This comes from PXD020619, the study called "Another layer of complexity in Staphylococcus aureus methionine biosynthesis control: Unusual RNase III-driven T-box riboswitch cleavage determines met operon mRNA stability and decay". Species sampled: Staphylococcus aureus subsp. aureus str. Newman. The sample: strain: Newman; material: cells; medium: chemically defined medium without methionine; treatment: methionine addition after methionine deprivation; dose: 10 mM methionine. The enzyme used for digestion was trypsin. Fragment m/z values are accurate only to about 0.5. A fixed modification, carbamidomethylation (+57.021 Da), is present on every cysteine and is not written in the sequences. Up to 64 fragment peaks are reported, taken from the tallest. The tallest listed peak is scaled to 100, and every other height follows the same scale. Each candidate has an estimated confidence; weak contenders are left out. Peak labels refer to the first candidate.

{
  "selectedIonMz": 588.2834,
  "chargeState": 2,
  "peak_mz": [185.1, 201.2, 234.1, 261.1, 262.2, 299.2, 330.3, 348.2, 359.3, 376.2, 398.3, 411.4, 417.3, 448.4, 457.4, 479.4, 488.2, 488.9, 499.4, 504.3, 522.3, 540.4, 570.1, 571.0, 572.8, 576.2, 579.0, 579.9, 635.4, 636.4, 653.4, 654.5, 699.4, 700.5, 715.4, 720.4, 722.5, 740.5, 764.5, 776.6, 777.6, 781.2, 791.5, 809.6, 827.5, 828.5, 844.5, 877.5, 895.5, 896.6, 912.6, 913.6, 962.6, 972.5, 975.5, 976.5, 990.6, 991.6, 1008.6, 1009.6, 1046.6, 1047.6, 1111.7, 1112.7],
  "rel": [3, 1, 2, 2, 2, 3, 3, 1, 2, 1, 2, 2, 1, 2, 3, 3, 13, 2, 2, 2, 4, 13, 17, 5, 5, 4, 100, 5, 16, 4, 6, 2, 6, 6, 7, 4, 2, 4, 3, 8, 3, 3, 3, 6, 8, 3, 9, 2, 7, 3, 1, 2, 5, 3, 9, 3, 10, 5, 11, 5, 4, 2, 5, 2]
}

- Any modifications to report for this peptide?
  Yes, the peptide bears a heavy SILAC label on R10.

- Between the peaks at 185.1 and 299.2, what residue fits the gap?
  The residue mass of asparagine (N) is 114.0, which matches the gap of 114.1.

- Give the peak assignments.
  579.0 parent-H2O^2
488.2 y8^2
975.5 y8
844.5 y7
827.5 y7-NH3
715.4 y6
576.2 b5
185.1 y1
828.5 y7-NH3+i
299.2 y2
976.5 y8+i
499.4 y4
398.3 y3
877.5 b8

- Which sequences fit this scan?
  * SLMEDTTVNR(+10) | 99%

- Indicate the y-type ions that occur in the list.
  y1, y2, y3, y4, y6, y7 and y8.